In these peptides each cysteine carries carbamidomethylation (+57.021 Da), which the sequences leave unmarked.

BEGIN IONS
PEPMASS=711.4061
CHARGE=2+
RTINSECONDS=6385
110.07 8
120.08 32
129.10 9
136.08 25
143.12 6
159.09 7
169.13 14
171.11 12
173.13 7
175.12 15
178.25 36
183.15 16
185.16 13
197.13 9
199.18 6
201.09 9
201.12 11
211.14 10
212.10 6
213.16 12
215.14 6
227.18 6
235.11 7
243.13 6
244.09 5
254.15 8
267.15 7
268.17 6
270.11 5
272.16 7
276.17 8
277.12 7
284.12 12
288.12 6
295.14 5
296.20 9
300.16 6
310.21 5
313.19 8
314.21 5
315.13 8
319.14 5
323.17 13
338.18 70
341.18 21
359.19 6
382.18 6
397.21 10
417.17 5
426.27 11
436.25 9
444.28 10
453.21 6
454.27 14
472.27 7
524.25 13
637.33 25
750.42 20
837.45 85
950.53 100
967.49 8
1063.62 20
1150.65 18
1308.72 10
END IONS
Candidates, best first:
1. LGTSILSILADYR (confidence 0.99)
Mods: none | Error: +3.6 ppm | Matched intensity: 61% | Backbone bonds with an ion: 12 of 12 | Precursor neutral mass: 1420.798 Da
Labelled peaks: 175.12 (y1+); 338.18 (y2+); 453.21 (y3+); 524.25 (y4+); 637.33 (y5+); 750.42 (y6+); 837.45 (y7+); 950.53 (y8+); 1063.62 (y9+); 1150.65 (y10+); 1308.72 (y12+); 171.11 (b2+); 272.16 (b3+); 359.19 (b4+); 472.27 (b5+); 254.15 (b3-H2O+); 341.18 (b4-H2O+); 454.27 (b5-H2O+); 143.12 (a2+); 444.28 (a5+); 173.13 (int SI-CO); 199.18 (int IL-CO); 201.12 (int SI); 227.18 (int IL); 296.20 (int SIL-H2O); 300.16 (int LAD); 314.21 (int SIL); 136.08 (immonium Y)

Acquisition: This one is from Moorella thermoacetica ATCC 39073. Sample conditions: strain: ATCC 39073. The proteins were cleaved with trypsin. Instrument: Orbitrap Fusion Lumos; fragmentation: HCD.